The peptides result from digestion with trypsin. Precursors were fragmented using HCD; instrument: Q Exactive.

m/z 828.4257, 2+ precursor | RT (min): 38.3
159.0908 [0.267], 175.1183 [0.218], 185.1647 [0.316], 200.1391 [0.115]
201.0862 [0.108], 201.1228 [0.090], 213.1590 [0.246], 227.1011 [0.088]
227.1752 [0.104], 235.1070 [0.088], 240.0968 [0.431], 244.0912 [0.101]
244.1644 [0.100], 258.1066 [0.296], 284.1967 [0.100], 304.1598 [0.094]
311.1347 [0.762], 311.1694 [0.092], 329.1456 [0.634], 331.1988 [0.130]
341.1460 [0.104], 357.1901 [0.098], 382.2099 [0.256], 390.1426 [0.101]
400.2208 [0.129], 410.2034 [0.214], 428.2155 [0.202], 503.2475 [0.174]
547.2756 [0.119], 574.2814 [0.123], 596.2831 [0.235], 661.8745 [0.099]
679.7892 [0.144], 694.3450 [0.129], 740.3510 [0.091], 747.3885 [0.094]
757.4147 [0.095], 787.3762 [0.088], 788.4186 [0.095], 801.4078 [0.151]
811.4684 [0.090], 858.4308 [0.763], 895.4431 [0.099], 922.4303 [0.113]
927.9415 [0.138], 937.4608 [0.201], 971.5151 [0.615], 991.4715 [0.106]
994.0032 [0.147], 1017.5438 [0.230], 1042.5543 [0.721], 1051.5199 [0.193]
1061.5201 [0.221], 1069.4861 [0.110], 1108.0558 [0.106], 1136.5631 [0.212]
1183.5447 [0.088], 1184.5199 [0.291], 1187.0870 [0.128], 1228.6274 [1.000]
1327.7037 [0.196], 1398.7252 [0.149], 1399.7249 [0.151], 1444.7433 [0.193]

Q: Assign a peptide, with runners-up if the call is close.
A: EQAVWALGNIAGDSPK
Confidence in the match: 99%

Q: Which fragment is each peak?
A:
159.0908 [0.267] immonium W, 175.1183 [0.218] unknown, 185.1647 [0.316] unknown, 200.1391 [0.115] unknown
201.0862 [0.108] unknown, 201.1228 [0.090] unknown, 213.1590 [0.246] unknown, 227.1011 [0.088] unknown
227.1752 [0.104] unknown, 235.1070 [0.088] unknown, 240.0968 [0.431] b2-H2O+, 244.0912 [0.101] internal-AGD
244.1644 [0.100] y2+, 258.1066 [0.296] b2+, 284.1967 [0.100] unknown, 304.1598 [0.094] unknown
311.1347 [0.762] b3-H2O+, 311.1694 [0.092] unknown, 329.1456 [0.634] b3+, 331.1988 [0.130] y3+
341.1460 [0.104] unknown, 357.1901 [0.098] internal-AVW, 382.2099 [0.256] unknown, 390.1426 [0.101] unknown
400.2208 [0.129] a4+, 410.2034 [0.214] b4-H2O+, 428.2155 [0.202] b4+, 503.2475 [0.174] y5+
547.2756 [0.119] unknown, 574.2814 [0.123] y6+, 596.2831 [0.235] b5-H2O+, 661.8745 [0.099] unknown
679.7892 [0.144] unknown, 694.3450 [0.129] unknown, 740.3510 [0.091] unknown, 747.3885 [0.094] unknown
757.4147 [0.095] unknown, 787.3762 [0.088] unknown, 788.4186 [0.095] unknown, 801.4078 [0.151] y8+
811.4684 [0.090] unknown, 858.4308 [0.763] y9+, 895.4431 [0.099] unknown, 922.4303 [0.113] unknown
927.9415 [0.138] unknown, 937.4608 [0.201] unknown, 971.5151 [0.615] y10+, 991.4715 [0.106] unknown
994.0032 [0.147] unknown, 1017.5438 [0.230] unknown, 1042.5543 [0.721] y11+, 1051.5199 [0.193] unknown
1061.5201 [0.221] unknown, 1069.4861 [0.110] unknown, 1108.0558 [0.106] unknown, 1136.5631 [0.212] b11-NH3+
1183.5447 [0.088] unknown, 1184.5199 [0.291] unknown, 1187.0870 [0.128] unknown, 1228.6274 [1.000] y12+
1327.7037 [0.196] y13+, 1398.7252 [0.149] y14+, 1399.7249 [0.151] y14+ isotope, 1444.7433 [0.193] unknown

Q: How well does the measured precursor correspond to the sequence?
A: The calculated m/z equals 828.4230; accordingly, the error equals +3.2 ppm.

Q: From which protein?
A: Importin subunit alpha (LOC104236794, A0A1U7XRK2, Nicotiana sylvestris), residues 178 to 193 (not unique: other genes encoding it, 3).

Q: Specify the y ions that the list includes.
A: y2, y3, y5, y6, y8, y9, y10, y11, y12, y13 and y14.

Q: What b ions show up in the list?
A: b2, b3 and b4.